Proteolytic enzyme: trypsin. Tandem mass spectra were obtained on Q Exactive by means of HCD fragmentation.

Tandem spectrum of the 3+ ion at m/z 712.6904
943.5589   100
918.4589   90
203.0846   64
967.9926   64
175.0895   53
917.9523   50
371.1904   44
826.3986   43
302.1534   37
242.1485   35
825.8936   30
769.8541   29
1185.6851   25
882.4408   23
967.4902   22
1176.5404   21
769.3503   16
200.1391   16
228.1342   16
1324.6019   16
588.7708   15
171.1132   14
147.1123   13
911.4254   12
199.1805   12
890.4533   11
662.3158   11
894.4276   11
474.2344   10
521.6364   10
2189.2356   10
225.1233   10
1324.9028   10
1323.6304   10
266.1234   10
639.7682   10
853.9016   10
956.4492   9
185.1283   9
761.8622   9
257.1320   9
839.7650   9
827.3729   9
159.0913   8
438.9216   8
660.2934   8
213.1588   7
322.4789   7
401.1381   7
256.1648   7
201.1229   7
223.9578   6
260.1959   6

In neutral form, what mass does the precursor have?
Result 2135.049 Da; calc: (m/z − 1.00728) × 3.

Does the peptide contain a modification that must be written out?
Modifications to report: none.

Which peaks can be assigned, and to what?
{"y1": 147.1123, "y8": 911.4254, "y10": 1176.5404, "y10^2": 588.7708, "y11^2": 662.3158, "y13^2": 769.3503, "y14^2": 825.8936, "y15^2": 882.4408, "y16^2": 917.9523, "y17^2": 967.4902, "b2": 203.0846, "b3": 302.1534, "a2": 175.0895, "y13^2 isotope": 769.8541, "y14^2 isotope": 826.3986, "y16^2 isotope": 918.4589}

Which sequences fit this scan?
AMVALIDVFHQYSGREGDK [99%]

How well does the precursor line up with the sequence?
The computed m/z is 712.6896; the error is therefore +1.1 ppm.

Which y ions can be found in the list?
y1, y8, y10, y11, y13, y14, y15, y16 and y17.

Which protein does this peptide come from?
Protein S100-B (S100b, P50114), residues 7 to 25.

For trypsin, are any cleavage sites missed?
1, namely after R15.